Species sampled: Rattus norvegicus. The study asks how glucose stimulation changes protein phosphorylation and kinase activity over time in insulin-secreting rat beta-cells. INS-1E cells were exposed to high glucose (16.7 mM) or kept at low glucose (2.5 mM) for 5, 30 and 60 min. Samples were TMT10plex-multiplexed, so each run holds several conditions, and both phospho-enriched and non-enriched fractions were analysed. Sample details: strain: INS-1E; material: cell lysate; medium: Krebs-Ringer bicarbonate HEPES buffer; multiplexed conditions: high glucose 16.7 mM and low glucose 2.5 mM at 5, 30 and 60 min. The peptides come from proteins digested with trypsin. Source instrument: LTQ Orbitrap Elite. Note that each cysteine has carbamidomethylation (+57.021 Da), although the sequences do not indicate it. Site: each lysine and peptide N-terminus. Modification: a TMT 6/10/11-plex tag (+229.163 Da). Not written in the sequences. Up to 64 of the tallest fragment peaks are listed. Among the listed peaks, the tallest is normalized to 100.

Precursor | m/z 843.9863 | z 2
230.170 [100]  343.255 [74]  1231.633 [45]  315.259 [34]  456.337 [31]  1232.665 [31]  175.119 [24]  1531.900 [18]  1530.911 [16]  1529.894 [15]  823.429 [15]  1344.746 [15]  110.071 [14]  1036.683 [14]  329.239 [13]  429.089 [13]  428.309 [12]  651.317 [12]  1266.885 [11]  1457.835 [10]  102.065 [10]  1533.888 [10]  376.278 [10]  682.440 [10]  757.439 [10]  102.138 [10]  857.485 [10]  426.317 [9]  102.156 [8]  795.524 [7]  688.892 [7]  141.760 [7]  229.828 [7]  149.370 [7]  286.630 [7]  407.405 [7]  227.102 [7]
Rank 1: LLPELLQPYSER (confidence 0.99)
Chemical formula: C75[13C]4H128N17[15N]O22
Calculated mass: 1685.9555 Da
Mass error: +1.5 ppm
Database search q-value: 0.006
Protein: Bifunctional coenzyme A synthase (Coasy, Q5XIA5)
Precursor neutral mass: 1685.958 Da
Peaks accounted for: 175.119 (y1), 651.317 (y5), 1231.633 (y10), 343.255 (b1), 456.337 (b2), 682.440 (b4), 795.524 (b5), 315.259 (a1), 230.170 (intact tag)